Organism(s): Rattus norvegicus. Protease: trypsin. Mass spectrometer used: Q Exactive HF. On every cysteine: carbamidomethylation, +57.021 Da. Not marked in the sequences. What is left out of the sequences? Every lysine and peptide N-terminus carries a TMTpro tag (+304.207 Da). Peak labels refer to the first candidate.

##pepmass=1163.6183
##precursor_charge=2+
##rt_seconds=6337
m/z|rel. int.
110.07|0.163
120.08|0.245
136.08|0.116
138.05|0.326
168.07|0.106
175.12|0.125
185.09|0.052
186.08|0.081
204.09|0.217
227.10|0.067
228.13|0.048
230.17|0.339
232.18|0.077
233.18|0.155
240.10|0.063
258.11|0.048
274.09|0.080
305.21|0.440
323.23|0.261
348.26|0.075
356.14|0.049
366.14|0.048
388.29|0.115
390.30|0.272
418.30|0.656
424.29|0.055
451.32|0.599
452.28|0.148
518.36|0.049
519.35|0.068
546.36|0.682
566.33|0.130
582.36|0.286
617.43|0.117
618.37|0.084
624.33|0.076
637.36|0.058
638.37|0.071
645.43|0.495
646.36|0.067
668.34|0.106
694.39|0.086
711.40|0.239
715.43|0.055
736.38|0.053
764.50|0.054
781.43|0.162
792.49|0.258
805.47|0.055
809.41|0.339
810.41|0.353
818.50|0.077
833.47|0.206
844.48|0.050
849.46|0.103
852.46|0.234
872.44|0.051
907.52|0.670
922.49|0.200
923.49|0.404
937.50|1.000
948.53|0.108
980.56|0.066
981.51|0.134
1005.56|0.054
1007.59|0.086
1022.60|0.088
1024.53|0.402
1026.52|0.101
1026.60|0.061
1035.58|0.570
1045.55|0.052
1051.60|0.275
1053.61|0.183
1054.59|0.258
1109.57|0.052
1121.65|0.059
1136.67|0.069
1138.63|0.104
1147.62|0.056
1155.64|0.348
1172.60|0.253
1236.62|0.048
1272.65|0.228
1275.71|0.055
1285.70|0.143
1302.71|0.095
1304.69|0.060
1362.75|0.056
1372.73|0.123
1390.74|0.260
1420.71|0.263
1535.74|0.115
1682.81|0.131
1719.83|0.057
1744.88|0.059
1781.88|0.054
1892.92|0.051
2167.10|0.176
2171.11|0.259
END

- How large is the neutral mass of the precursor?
  Using (m/z − 1.00728) × 2, the mass is 2325.222 Da.

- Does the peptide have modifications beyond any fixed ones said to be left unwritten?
  Nope.

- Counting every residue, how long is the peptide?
  Residue count: 14.

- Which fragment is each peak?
  451.32	y1
582.36	y2
711.40	y3
937.50	y5
1024.53	y6
1272.65	y8
418.30	b1
546.36	b2
645.43	b3
792.49	b4
907.52	b5
1054.59	b6
1155.64	b7
1302.71	b8
1744.88	b12
390.30	a1
518.36	a2
617.43	a3
764.50	a4
1026.60	a6
185.09	int SP
227.10	int PE
228.13	int QV
356.14	int PEE
120.08	imm F
305.21	intact tag

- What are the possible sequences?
  IQVFDFTFSPEEMK
Probability: 0.99

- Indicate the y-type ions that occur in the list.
  y1, y2, y3, y5, y6 and y8.